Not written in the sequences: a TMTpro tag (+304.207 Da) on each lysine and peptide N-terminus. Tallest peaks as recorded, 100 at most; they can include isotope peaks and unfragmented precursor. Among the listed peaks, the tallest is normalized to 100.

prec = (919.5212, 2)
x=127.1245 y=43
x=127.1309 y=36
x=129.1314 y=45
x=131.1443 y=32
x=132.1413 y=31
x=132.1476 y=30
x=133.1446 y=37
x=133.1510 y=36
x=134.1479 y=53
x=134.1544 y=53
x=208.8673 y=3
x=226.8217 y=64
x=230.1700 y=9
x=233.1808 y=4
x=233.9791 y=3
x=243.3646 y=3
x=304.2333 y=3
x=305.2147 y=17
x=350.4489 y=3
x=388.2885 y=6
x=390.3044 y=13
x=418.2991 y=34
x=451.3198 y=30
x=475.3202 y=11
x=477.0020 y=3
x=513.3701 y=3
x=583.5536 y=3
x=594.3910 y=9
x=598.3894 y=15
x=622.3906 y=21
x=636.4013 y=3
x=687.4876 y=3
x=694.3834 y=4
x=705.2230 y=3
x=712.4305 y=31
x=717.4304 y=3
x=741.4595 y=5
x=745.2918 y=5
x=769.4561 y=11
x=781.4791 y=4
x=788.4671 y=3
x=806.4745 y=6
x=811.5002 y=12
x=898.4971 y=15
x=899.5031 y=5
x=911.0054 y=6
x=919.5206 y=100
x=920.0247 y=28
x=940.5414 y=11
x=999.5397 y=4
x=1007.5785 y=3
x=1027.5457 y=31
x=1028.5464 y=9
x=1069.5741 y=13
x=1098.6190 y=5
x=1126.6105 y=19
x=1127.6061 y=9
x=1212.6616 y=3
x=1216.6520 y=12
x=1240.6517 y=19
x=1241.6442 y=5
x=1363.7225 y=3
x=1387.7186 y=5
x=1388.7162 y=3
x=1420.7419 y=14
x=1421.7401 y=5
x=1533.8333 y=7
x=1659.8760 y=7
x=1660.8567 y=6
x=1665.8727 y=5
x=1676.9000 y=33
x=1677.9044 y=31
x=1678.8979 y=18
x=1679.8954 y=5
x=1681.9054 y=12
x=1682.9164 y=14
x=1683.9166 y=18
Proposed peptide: LGFFEEVNFK
Estimated confidence: 0.99
Modifications: only the fixed ones | Theoretical neutral mass: 1837.0271 Da | Precursor mass error: +0.4 ppm | Intensity explained: 75% | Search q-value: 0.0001 | Source protein: Outer membrane protein assembly factor BamA (Bd1493, Q6MMX9) | Observed mass: 1837.028 Da | Stretches of unproven order: none
Peaks accounted for: 127.1245 tag reporter | 127.1309 tag reporter | 129.1314 tag reporter | 131.1443 tag reporter | 132.1413 tag reporter | 132.1476 tag reporter | 133.1446 tag reporter | 133.1510 tag reporter | 134.1479 tag reporter | 134.1544 tag reporter | 305.2147 tag ion | 390.3044 a1 | 418.2991 b1 | 451.3198 y1 | 475.3202 b2 | 594.3910 a3 | 598.3894 y2 | 622.3906 b3 | 712.4305 y3 | 741.4595 a4 | 769.4561 b4 | 811.5002 y4 | 898.4971 b5 | 899.5031 b5 M+1 | 911.0054 p-17^2+ | 919.5206 p^2+ | 920.0247 p^2+ M+1 | 940.5414 y5 | 999.5397 a6 | 1027.5457 b6 | 1028.5464 b6 M+1 | 1098.6190 a7 | 1126.6105 b7 | 1127.6061 b7 M+1 | 1212.6616 a8 | 1216.6520 y7 | 1240.6517 b8 | 1241.6442 b8 M+1 | 1363.7225 y8 | 1387.7186 b9 | 1388.7162 b9 M+1 | 1420.7419 y9 | 1421.7401 y9 M+1

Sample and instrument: Sample species: Bdellovibrio bacteriovorus HD100. Sample conditions: strain: HD100 and K-12 MG1655; material: cell pellet; genotype: wild type; medium: Ca/HEPES buffer. Protease: trypsin. Run on Orbitrap Fusion Lumos.